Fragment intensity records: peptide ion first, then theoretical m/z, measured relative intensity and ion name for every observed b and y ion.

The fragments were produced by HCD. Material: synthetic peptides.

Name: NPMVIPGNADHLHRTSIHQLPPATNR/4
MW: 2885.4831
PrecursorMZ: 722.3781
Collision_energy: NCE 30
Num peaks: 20
175.119 7 y1
212.103 17 b2
328.180 16 y6(2+)
343.143 19 b3
345.189 2 y9(3+)
442.212 19 b4
517.281 2 y9(2+)
555.296 2 b5
558.299 8 y5
626.678 3 y16(3+)
655.352 50 y6
745.721 3 y20(3+)
768.436 10 y7
778.072 100 y21(3+)
814.442 2 y14(2+)
815.767 28 y22(3+)
848.790 8 y23(3+)
870.984 2 y15(2+)
939.514 7 y16(2+)
1166.604 10 y21(2+)

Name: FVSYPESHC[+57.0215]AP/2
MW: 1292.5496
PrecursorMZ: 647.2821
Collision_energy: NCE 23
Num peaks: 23
116.071 33 y1
187.108 3 y2
247.144 56 b2
334.176 24 b3
347.138 2 y3
399.166 13 y7(2+)
480.698 4 y8(2+)
484.197 2 y4
497.239 7 b4
524.214 10 y9(2+)
554.232 3 b9(2+)
571.229 5 y5
573.748 2 y10(2+)
589.750 20 b10(2+)
594.292 1 b5
700.272 3 y6
797.325 100 y7
947.426 2 b8
960.388 19 y8
1047.420 94 y9
1107.456 3 b9
1146.488 3 y10
1178.494 42 b10

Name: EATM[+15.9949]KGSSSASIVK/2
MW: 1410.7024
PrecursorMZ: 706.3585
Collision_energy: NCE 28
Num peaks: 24
147.113 41 y1
201.087 6 b2
246.181 54 y2
302.135 12 b3
359.265 7 y3
446.297 10 y4
449.170 12 b4
482.277 9 y10(2+)
527.229 13 b11(2+)
555.795 33 y11(2+)
577.265 8 b5
604.366 10 y6
606.319 72 y12(2+)
633.306 10 b13(2+)
634.286 5 b6
641.837 26 y13(2+)
691.398 11 y7
721.319 5 b7
778.430 16 y8
835.452 100 y9
963.547 31 y10
1053.452 17 b11
1166.536 16 b12
1265.604 13 b13

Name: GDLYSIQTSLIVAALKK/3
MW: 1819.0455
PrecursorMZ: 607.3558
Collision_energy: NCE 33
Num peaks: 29
147.113 14 y1
173.056 21 b2
275.208 23 y2
286.140 62 b3
315.221 4 y6(2+)
371.763 4 y7(2+)
388.292 16 y3
428.305 2 y8(2+)
449.203 4 b4
459.329 25 y4
471.821 2 y9(2+)
522.345 6 y10(2+)
530.366 47 y5
536.235 4 b5
586.374 42 y11(2+)
629.434 69 y6
642.916 30 y12(2+)
649.319 1 b6
686.432 68 y13(2+)
742.519 60 y7
767.964 48 y14(2+)
777.378 1 b7
824.506 6 y15(2+)
855.603 33 y8
942.635 62 y9
1043.682 100 y10
1171.741 50 y11
1284.825 4 y12
1371.857 4 y13

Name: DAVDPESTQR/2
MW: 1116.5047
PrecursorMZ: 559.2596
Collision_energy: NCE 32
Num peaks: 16
175.119 3 y1
187.071 44 b2
286.140 13 b3
303.178 1 y2
359.180 41 y6(2+)
401.167 7 b4
404.225 2 y3
416.693 5 y7(2+)
466.228 1 y8(2+)
491.257 12 y4
498.219 1 b5
620.300 6 y5
717.353 100 y6
815.342 1 b8
832.380 41 y7
931.448 6 y8

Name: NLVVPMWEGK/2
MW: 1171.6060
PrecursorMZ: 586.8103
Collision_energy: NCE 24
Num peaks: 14
147.113 1 y1
204.134 2 y2
228.134 58 b2
327.203 75 b3
333.177 2 y3
374.178 7 y6(2+)
423.713 2 y7(2+)
426.271 17 b4
519.256 4 y4
529.789 2 y9(2+)
650.297 2 y5
747.349 100 y6
846.418 81 y7
945.486 82 y8

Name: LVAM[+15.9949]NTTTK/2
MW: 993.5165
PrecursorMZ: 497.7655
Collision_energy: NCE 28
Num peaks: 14
147.113 10 y1
213.160 28 b2
248.160 2 y2
284.197 2 b3
349.208 2 y3
356.171 2 y6(2+)
391.689 11 y7(2+)
431.232 1 b4
441.223 6 y8(2+)
450.256 2 y4
564.299 9 y5
711.334 10 y6
782.371 100 y7
881.440 13 y8

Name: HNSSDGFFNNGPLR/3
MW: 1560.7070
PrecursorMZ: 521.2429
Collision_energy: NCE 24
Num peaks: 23
175.119 14 y1
193.132 4 y3(2+)
252.109 4 b2
278.664 2 y5(2+)
288.203 3 y2
299.614 3 b6(2+)
335.685 6 y6(2+)
373.149 5 b7(2+)
385.256 17 y3
409.219 16 y7(2+)
426.173 2 b4
442.277 45 y4
446.683 4 b8(2+)
541.200 7 b5
556.320 43 y5
560.726 4 b10(2+)
589.237 10 b11(2+)
598.222 61 b6
670.363 60 y6
745.290 100 b7
817.432 21 y7
892.358 21 b8
1006.401 7 b9